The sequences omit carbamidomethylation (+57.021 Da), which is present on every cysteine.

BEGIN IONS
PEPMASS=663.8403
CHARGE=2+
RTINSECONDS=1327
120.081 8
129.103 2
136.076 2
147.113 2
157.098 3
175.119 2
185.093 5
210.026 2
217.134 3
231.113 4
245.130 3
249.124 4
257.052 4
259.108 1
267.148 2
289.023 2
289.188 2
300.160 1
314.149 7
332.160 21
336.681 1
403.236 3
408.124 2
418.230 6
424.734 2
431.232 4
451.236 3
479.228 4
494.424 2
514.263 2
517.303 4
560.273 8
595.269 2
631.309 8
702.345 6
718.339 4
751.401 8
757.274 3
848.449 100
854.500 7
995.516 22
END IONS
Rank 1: SPFFPSFVEAAK (99%)
Formula: C65H91N13O17; Monoisotopic mass: 1325.6656 Da; Matched intensity: 80%; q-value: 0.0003; Measured neutral mass: 1325.666 Da
Labelled peaks: 120.081 is F immonium | 129.103 is y1-H2O | 147.113 is y1 | 157.098 is a2 | 185.093 is b2 | 217.134 is internal PF-CO | 245.130 is internal PF | 289.188 is y3 | 314.149 is b3-H2O | 332.160 is b3 | 418.230 is y4 | 424.734 is y8++ | 431.232 is internal PSFV | 451.236 is a4 | 479.228 is b4 | 517.303 is y5 | 560.273 is internal PSFVE | 631.309 is internal PSFVEA | 751.401 is y7 | 848.449 is y8 | 995.516 is y9

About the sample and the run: Species in the dataset: Toxoplasma gondii RH and Toxoplasma gondii PRU. Sample details: genotype: HA-Flag-tagged MORC, ku80 knockout; material: parasite cell extract, affinity purified eluate gel band; treatment: anti-FLAG pull-down of MORC. Cleavage enzyme: trypsin.